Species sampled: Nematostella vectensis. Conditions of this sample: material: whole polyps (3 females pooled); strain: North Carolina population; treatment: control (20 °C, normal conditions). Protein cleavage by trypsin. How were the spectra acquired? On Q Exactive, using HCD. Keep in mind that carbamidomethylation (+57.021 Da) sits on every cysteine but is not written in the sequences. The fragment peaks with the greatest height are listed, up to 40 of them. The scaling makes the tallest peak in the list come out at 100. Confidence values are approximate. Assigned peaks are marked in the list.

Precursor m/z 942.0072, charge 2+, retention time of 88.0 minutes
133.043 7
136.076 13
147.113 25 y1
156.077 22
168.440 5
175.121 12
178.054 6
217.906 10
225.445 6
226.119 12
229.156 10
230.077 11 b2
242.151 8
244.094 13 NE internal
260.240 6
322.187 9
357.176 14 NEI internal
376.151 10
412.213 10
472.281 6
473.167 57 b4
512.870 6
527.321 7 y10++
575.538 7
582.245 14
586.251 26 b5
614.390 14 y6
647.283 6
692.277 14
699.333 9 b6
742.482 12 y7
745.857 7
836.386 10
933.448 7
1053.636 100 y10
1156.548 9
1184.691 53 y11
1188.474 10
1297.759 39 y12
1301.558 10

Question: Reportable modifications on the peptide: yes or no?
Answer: Modifications to report: none.

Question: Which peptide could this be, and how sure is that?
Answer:
#1 NDNEILMPVDKPSGIIK: 99%

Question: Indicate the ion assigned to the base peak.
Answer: m/z 1053.636 corresponds to y10, i.e. the last 10 residues (PVDKPSGIIK), charge 1+.

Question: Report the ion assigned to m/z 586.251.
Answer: The peak at m/z 586.251 is assigned to b5, which represents the first 5 residues (NDNEI), charge 1+.